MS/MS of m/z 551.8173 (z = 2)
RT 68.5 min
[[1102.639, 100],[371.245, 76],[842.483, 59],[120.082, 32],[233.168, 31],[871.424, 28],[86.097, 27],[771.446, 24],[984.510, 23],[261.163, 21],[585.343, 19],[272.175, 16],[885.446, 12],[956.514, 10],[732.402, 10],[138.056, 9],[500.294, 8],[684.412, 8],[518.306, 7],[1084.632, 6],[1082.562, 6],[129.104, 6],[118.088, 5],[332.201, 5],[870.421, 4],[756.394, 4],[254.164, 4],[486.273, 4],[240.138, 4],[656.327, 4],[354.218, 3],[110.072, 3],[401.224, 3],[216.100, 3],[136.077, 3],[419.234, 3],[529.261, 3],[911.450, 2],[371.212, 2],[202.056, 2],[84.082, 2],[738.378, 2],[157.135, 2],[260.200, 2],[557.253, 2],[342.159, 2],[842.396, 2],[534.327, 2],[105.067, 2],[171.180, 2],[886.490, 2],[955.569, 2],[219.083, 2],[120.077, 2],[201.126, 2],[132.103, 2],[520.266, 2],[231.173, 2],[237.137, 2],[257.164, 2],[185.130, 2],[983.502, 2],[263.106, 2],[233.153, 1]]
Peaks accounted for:
ion	m/z
y1	118.09
y3	371.25
y4	486.27
y5	585.34
y6	684.41
y7	771.45
y8	842.48
y9	955.57
b2	261.16
b3	332.20
b4	419.23
b5	518.31
b7	732.40
y2-NH3	257.16
y3-NH3	354.22
b4-H2O	401.22
b5-H2O	500.29
a2	233.17
parent	1102.64
internal-LA-CO	157.14
internal-LA	185.13
internal-PR	254.16
imm(L/I)	86.10
imm(F)	120.08
Likeliest peptide: FLASVVDPRV (0.99)
Chemical formula: C51H83N13O14 | Error: +1.6 ppm | Matched intensity: 71% | Bonds covered: 8 of 9 | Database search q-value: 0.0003 | Neutral mass: 1101.620 Da | Residues whose order the peaks leave open: P8-R9

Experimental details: organism=Homo sapiens. Sample conditions: run type: fraction series; strain: SK-N-MC expressing HLA-A*02:01; material: cells; health: Ewing sarcoma; treatment: untreated; extract: HLA class I peptides (bb7.2 immunoprecipitation); fraction: 3. No digest: the peptides were measured without adding a protease. Acquired on Orbitrap Fusion.